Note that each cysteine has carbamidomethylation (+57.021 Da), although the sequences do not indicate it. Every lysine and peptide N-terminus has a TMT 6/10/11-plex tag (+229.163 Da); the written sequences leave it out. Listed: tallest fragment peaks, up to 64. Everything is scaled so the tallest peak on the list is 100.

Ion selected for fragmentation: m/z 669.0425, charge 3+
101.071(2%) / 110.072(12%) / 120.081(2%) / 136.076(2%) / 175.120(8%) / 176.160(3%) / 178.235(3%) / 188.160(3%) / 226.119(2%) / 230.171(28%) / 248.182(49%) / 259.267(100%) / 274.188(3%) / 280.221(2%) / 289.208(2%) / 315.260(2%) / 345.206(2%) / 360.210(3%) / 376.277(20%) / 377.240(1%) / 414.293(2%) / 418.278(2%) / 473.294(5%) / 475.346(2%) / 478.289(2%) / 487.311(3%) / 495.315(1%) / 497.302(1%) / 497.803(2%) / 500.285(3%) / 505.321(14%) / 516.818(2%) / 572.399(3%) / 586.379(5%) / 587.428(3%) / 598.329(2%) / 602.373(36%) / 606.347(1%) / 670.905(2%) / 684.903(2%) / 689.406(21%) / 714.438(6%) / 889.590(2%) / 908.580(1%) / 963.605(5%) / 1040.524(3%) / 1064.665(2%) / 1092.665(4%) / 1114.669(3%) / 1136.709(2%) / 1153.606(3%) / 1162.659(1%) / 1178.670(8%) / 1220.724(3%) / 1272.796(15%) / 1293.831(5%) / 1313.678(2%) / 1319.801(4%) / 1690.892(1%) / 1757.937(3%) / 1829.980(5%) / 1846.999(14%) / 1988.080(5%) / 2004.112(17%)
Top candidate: KWYGVQFHPEVR isolated at M+1 [0.70]
Precursor neutral mass: 2004.106 Da (M+1 peak)
Assignments: 101.07 -> imm(Q), 110.07 -> imm(H), 120.08 -> imm(F), 136.08 -> imm(Y), 175.12 -> y1, 230.17 -> intact tag, 274.19 -> y2, 497.30 -> b4++, 497.80 -> b4++ isotope, 500.29 -> y4, 587.43 -> b1, 908.58 -> a3, 1064.67 -> a5, 1092.67 -> b5, 1220.72 -> b6

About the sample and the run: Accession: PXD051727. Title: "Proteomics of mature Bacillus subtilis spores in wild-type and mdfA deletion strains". Organism(s): Bacillus subtilis PY79. Sample details: strain: PY79; material: mature spores; extract: high pH reversed-phase peptide fraction; fraction: 7. The proteins were cleaved with trypsin. Data were collected on Orbitrap Fusion.